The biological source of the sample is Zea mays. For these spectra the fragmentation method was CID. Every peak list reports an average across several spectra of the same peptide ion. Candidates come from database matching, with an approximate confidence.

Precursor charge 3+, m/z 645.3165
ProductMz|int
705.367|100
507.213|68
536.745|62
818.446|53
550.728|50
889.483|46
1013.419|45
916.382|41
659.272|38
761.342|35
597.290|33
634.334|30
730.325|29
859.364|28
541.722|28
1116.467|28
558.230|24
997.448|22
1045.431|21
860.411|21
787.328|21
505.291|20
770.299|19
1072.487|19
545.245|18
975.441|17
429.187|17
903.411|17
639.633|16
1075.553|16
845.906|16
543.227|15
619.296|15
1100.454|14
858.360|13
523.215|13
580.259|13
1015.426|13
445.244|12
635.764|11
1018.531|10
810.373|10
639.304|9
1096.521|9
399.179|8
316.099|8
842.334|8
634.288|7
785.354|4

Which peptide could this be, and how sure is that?
#1 KDATEGQEGEAIAEETKK	99%

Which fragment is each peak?
y4 505.291 | y5 634.334 | y6 705.367 | y7 818.446 | y8 889.483 | y8^2 445.244 | y9 1018.531 | y10 1075.553 | y15^2 810.373 | y16^2 845.906 | y17^2 903.411 | b5 545.245 | b7 730.325 | b8 859.364 | b9 916.382 | b10 1045.431 | b10^2 523.215 | b11 1116.467 | b4-NH3 399.179 | b8-NH3 842.334 | precursor-H2O^3 639.304 | precursor-NH3^3 639.633

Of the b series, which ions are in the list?
b5, b7, b8, b9, b10 and b11.

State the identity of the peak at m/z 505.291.
m/z 505.291, ion y4, the last 4 residues (ETKK), charge 1+.

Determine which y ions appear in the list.
y4, y5, y6, y7, y8, y9, y10, y15, y16 and y17.